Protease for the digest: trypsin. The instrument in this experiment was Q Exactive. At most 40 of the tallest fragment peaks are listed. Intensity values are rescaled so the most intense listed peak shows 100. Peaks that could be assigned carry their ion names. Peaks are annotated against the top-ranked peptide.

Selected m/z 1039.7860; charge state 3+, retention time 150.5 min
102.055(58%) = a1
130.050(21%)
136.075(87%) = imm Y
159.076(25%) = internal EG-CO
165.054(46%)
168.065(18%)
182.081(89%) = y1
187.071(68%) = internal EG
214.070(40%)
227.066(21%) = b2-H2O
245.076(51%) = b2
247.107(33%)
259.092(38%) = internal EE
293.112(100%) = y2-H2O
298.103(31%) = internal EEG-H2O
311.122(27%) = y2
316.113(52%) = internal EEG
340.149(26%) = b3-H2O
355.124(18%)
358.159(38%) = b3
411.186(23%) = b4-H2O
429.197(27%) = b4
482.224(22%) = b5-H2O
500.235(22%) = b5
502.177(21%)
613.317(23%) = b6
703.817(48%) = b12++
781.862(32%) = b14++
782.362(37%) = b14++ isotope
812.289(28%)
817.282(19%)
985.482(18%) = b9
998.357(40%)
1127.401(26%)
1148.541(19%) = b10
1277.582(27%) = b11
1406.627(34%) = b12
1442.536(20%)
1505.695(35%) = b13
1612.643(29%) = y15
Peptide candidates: {"EDLAALEKDYEEVGVDSVEAEAEEGEEY": 0.90}
Modified residues: none | Precursor error: +0.1 ppm | Bonds covered: 13 of 27 | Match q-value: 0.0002 | Stretches of unproven order: E1-D2, E7-D9, V15-E26